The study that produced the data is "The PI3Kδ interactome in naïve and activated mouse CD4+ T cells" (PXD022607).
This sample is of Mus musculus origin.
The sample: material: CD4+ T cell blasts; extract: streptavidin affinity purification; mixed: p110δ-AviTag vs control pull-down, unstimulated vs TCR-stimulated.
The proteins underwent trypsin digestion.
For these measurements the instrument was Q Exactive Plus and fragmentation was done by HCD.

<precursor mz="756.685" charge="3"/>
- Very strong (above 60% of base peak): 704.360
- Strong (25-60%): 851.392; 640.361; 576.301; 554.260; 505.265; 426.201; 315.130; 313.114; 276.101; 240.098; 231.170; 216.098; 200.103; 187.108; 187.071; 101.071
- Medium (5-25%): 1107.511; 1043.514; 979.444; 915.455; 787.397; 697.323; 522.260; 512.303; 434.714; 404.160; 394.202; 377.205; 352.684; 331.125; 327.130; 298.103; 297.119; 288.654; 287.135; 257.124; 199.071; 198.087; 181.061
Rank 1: (tmt)-M(ox)QAQM(ox)QQSQAQGEQSDVL [high]
Chemical formula: C87[13C]4H151N26[15N]O36S2 | Matched intensity: 55% | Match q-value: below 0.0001 | Source protein: Septin-1 (Septin1, P42209) | Position in protein: 349-366 | Residues the ladder does not order: S8-D16, V17-L18
Peak identities:
- 704.360: b4
- 576.301: b3
- 101.071: imm. Q
- 640.361: b4-CH4SO
- 505.265: b2
- 315.130: int. QGE
- 851.392: b5
- 313.114: int. QSD-H2O
- 231.170: y2
- 787.397: b5-CH4SO
- 331.125: int. QSD
- 915.455: b6-CH4SO
- 257.124: int. AQG
- 297.119: int. QGE-H2O
- 287.135: int. SQA
- 377.205: b1
- 1107.511: b7
- 512.303: b3-CH4SO
- 404.160: int. QM(ox)Q
- 1043.514: b7-CH4SO